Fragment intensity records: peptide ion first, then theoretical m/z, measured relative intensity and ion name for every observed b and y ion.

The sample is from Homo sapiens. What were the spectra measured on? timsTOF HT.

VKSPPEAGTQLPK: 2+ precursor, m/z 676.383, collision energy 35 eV
244.166 100 y2
843.457 57 y8
940.510 42 y9
1037.563 82 y10
1124.595 99 y11

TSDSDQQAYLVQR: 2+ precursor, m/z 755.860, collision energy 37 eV
304.114 92 b3
402.246 43 y3
506.173 50 b5
515.330 68 y4
634.231 32 b6
678.393 100 y5
749.430 50 y6
762.290 54 b7
833.327 47 b8
877.489 31 y7
996.391 70 b9
1005.548 35 y8
1207.607 28 y10
1322.634 64 y11

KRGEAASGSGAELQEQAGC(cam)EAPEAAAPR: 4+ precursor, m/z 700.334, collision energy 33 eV
343.209 25 y3
356.193 47 y7²⁺
391.711 29 y8²⁺
414.246 40 y4
451.228 16 b10²⁺
485.283 14 y5
542.305 25 b5
551.268 64 b12²⁺
600.277 100 y12²⁺
607.810 42 b13²⁺
614.326 48 y6
671.839 27 b14²⁺
700.374 19 b7
711.378 32 y7
736.360 57 b15²⁺
782.416 50 y8
800.390 34 b16²⁺
835.908 100 b17²⁺
844.427 31 b9
864.419 35 b18²⁺
911.458 30 y9
944.434 40 b19²⁺
1008.956 63 b20²⁺
1044.474 72 b21²⁺
1101.528 58 b12
1128.510 17 y11
1157.522 40 b23²⁺